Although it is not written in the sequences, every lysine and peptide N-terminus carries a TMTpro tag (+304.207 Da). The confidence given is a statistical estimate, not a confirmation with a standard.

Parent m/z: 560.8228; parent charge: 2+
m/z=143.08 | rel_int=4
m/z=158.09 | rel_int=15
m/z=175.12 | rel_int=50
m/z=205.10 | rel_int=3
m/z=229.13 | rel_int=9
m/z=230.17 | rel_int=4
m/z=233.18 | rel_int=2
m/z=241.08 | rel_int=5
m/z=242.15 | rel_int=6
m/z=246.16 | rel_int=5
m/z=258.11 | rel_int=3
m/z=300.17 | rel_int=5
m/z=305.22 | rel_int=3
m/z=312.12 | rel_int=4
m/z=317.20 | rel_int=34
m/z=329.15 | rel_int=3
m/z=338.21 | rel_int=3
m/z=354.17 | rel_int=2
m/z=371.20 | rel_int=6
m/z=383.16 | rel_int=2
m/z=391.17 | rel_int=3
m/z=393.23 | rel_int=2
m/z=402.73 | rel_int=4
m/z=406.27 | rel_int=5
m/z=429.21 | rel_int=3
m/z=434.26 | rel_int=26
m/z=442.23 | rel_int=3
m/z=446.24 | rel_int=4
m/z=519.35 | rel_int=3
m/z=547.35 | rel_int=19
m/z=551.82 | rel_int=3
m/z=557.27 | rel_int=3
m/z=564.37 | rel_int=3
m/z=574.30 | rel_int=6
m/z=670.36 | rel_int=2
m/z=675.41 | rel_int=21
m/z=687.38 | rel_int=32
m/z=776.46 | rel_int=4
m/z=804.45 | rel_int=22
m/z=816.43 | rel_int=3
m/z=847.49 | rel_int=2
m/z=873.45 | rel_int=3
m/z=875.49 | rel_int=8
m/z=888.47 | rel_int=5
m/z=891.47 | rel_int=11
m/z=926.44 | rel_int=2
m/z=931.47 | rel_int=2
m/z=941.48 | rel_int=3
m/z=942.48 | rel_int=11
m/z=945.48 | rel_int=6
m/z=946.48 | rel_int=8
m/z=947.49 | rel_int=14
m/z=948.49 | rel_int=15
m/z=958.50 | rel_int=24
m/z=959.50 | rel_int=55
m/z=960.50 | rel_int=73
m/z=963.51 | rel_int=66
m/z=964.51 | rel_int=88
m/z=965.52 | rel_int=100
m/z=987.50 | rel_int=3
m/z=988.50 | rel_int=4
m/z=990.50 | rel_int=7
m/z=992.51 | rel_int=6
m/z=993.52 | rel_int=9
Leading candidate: ELQEAAR, firm
Elemental formula: C41[13C]7H82N12[15N]2O16; Theoretical neutral mass: 1119.6209 Da; Intensity explained: 34%; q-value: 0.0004; Observed mass: 1119.631 Da; Order taken from the database: none
Peaks accounted for:
m/z 158.09: y1-17
m/z 175.12: y1
m/z 229.13: y2-17
m/z 246.16: y2
m/z 300.17: y3-17
m/z 305.22: intact tag
m/z 317.20: y3
m/z 329.15: int QEA
m/z 371.20: int LQE
m/z 406.27: a1
m/z 429.21: y4-17
m/z 434.26: b1
m/z 442.23: int LQEA
m/z 446.24: y4
m/z 519.35: a2
m/z 547.35: b2
m/z 551.82: precursor-18(2+)
m/z 557.27: y5-17
m/z 574.30: y5
m/z 670.36: y6-17
m/z 675.41: b3
m/z 687.38: y6
m/z 776.46: a4
m/z 804.45: b4
m/z 847.49: a5
m/z 875.49: b5

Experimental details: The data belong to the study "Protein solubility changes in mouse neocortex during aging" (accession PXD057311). Taxonomy: Mus musculus. The sample: run type: fraction series; material: neocortex; fraction: basic pH fraction 30. Enzyme used for proteolysis: trypsin. Peptides were fragmented with HCD and the spectra were recorded on Orbitrap Exploris 480.